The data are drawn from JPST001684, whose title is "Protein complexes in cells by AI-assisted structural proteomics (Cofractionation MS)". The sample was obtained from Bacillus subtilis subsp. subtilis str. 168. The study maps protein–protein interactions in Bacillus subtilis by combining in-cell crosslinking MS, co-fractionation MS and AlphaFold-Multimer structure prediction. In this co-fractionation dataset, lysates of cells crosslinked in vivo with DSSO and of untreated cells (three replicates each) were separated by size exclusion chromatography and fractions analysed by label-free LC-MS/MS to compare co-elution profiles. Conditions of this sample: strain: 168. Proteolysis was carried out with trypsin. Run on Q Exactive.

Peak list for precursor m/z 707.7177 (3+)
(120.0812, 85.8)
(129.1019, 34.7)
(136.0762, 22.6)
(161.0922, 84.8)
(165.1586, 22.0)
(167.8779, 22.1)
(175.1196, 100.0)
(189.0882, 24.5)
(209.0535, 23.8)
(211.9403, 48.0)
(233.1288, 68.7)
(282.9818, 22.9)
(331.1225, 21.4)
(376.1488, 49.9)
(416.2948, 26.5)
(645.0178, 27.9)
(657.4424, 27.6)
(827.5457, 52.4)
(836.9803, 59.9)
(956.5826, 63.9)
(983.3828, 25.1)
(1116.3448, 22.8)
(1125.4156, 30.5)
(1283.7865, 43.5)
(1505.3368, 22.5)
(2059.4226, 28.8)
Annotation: y1 at 175.1196 | y3 at 416.2948 | y5 at 657.4424 | y7 at 827.5457 | y8 at 956.5826 | y15(2+) at 836.9803 | b2 at 189.0882 | a2 at 161.0922 | int(PYD) at 376.1488 | Imm-F at 120.0812 | Imm-Y at 136.0762
Peptide call: TSPYDFQGLGVEGLQILKR
Certainty: 90%
Modifications: none | Elemental formula: C96H153N25O29 | Monoisotopic mass: 2120.1266 Da | Error: +2.2 ppm | Matched intensity: 56% | Bonds covered: 7 of 18 | Source protein: Protein AroA(G) (aroA, P39912) | Observed mass: 2120.131 Da | Order taken from the database: T1-S2, P3-Y4, D5-V11, G13-L14, Q15-I16, L17-K18